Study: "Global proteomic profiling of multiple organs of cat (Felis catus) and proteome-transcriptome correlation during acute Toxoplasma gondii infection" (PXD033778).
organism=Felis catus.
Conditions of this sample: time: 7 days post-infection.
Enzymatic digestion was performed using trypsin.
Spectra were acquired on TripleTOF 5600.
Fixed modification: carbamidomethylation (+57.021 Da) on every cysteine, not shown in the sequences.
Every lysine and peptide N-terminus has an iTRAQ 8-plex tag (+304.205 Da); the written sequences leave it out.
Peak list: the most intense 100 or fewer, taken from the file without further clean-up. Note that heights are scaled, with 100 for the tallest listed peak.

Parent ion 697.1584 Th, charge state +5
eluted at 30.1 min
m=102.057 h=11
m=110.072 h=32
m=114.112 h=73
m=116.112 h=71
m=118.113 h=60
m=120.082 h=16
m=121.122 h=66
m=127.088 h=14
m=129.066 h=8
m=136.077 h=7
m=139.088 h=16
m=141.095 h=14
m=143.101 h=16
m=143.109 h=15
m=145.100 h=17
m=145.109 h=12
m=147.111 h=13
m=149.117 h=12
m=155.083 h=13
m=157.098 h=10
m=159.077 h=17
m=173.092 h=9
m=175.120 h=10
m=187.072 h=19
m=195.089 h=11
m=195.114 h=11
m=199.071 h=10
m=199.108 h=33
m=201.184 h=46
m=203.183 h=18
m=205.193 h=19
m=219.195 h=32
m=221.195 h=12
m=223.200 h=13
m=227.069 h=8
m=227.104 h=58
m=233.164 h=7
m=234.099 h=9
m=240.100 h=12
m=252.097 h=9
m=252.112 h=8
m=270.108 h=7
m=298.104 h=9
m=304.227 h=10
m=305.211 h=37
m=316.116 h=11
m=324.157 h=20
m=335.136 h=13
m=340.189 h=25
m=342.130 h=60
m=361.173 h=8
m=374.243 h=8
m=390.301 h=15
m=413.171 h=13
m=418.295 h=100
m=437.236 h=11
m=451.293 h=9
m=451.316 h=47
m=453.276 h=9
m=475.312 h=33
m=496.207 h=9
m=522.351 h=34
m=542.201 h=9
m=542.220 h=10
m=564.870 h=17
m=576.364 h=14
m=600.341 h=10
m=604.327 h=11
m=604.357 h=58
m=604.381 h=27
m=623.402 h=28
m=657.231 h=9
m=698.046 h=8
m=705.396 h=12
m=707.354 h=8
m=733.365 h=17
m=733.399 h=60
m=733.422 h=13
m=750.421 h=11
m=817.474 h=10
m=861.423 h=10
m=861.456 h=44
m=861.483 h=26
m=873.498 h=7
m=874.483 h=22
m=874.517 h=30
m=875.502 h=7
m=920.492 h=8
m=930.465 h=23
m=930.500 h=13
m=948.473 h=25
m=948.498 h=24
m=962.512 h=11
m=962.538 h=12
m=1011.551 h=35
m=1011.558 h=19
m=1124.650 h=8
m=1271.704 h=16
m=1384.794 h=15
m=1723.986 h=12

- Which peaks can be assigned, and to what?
  y_1: 451.316
y_2: 522.351
y_3: 623.402
y_5: 817.474
y_6: 874.517
y_7: 1011.558
y_8: 1124.650
y_9: 1271.704
y_10: 1384.794
y_13: 1723.986
b_1: 418.295
b_2: 475.312
b_3: 604.357
b_4: 733.399
b_5: 861.456
b_6: 948.498
b_6-H2O: 930.465
a_1: 390.301
a_3: 576.364
a_6: 920.492
int. DGP: 270.108
int. PPE: 324.157
int. PED: 342.130
int. LLF: 374.243
int. PPEL: 437.236
int. PELLF: 600.341
int. PEDAED: 657.231
imm. H: 110.072
tag ion: 305.211
reporter: 114.112
reporter: 116.112
reporter: 118.113
reporter: 121.122

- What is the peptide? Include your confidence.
  IGEEQSPEDAEDGPPELLFIHGGHTAK (prob. 0.99)